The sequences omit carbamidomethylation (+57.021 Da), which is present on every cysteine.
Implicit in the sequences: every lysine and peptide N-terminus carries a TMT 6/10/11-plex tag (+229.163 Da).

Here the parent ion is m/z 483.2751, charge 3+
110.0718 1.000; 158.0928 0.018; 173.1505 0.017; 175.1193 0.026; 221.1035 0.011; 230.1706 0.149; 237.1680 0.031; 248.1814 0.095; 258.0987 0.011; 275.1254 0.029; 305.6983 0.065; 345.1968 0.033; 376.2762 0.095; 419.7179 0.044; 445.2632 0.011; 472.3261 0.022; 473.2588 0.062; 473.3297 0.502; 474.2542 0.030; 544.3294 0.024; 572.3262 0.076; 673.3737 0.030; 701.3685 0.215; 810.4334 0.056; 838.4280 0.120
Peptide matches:
1. DQVEHHPK 0.99
Modifications: only the fixed ones; Chemical formula: C58[13C]8H104N16[15N]2O18; Monoisotopic mass: 1446.7985 Da; Intensity explained: 92%; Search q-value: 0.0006; Protein match: Kinesin family member 15 (KIF15, I3KW60); Order not fixed by the main ion series: none
Peak identities: 110.07 = imm H | 230.17 = cleaved tag | 237.17 = y2^2+ | 275.13 = internal-HH | 305.70 = y3^2+ | 345.20 = b1 | 376.28 = y1 | 419.72 = b5^2+ | 445.26 = a2 | 473.26 = b2 | 473.33 = y2 | 544.33 = a3 | 572.33 = b3 | 673.37 = a4 | 701.37 = b4 | 810.43 = a5 | 838.43 = b5

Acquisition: Organism: Oreochromis niloticus niloticus. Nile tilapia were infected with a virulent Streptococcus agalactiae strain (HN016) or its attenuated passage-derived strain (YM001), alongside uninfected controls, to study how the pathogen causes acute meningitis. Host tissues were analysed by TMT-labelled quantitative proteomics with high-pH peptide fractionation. Sample details: fraction: 5. The peptides result from digestion with trypsin. The spectra come from Q Exactive, and fragmentation was by HCD.